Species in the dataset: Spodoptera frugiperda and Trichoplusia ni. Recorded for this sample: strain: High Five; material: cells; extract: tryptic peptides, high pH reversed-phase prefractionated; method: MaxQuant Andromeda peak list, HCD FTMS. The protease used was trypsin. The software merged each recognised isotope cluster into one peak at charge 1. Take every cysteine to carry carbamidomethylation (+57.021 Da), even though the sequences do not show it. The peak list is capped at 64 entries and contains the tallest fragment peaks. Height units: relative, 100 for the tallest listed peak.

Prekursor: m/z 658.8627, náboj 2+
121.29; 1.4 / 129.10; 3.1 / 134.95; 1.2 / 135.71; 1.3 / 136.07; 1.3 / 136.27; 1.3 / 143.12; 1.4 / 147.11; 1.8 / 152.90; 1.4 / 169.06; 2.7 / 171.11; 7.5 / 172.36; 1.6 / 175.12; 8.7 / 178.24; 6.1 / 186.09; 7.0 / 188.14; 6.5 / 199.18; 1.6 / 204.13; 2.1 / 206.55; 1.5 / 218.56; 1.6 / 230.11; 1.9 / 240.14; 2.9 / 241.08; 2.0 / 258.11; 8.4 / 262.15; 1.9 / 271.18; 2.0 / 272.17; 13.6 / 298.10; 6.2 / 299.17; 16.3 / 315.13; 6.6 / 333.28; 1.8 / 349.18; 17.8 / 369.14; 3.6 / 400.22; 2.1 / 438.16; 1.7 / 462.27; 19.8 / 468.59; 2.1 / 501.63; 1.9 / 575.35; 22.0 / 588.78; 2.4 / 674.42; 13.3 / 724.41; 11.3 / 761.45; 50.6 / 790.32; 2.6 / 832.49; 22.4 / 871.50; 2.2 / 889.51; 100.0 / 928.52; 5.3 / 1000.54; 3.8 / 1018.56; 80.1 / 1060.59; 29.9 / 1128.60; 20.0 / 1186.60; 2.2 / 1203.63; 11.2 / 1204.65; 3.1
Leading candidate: LGQEGASVIISSR (99%)
Monoisotopic mass: 1315.7096 Da | Mass error: +1.0 ppm | Bond coverage: 12 of 12 | Precursor neutral mass: 1315.711 Da
Annotated peaks:
121.29; 1.4 <unknown> / 129.10; 3.1 <unknown> / 134.95; 1.2 <unknown> / 135.71; 1.3 <unknown> / 136.07; 1.3 <unknown> / 136.27; 1.3 <unknown> / 143.12; 1.4 <a2> / 147.11; 1.8 <unknown> / 152.90; 1.4 <unknown> / 169.06; 2.7 <unknown> / 171.11; 7.5 <b2> / 172.36; 1.6 <unknown> / 175.12; 8.7 <y1> / 178.24; 6.1 <unknown> / 186.09; 7.0 <GQ internal> / 188.14; 6.5 <unknown> / 199.18; 1.6 <unknown> / 204.13; 2.1 <unknown> / 206.55; 1.5 <unknown> / 218.56; 1.6 <unknown> / 230.11; 1.9 <QE-CO internal> / 240.14; 2.9 <unknown> / 241.08; 2.0 <unknown> / 258.11; 8.4 <QE internal> / 262.15; 1.9 <y2> / 271.18; 2.0 <a3> / 272.17; 13.6 <unknown> / 298.10; 6.2 <unknown> / 299.17; 16.3 <b3> / 315.13; 6.6 <GQE internal> / 333.28; 1.8 <unknown> / 349.18; 17.8 <y3> / 369.14; 3.6 <unknown> / 400.22; 2.1 <unknown> / 438.16; 1.7 <unknown> / 462.27; 19.8 <y4> / 468.59; 2.1 <unknown> / 501.63; 1.9 <unknown> / 575.35; 22.0 <y5> / 588.78; 2.4 <unknown> / 674.42; 13.3 <y6> / 724.41; 11.3 <unknown> / 761.45; 50.6 <y7> / 790.32; 2.6 <unknown> / 832.49; 22.4 <y8> / 871.50; 2.2 <y9-H2O> / 889.51; 100.0 <y9> / 928.52; 5.3 <unknown> / 1000.54; 3.8 <y10-H2O> / 1018.56; 80.1 <y10> / 1060.59; 29.9 <unknown> / 1128.60; 20.0 <y11-H2O> / 1186.60; 2.2 <y12-NH3> / 1203.63; 11.2 <y12> / 1204.65; 3.1 <unknown>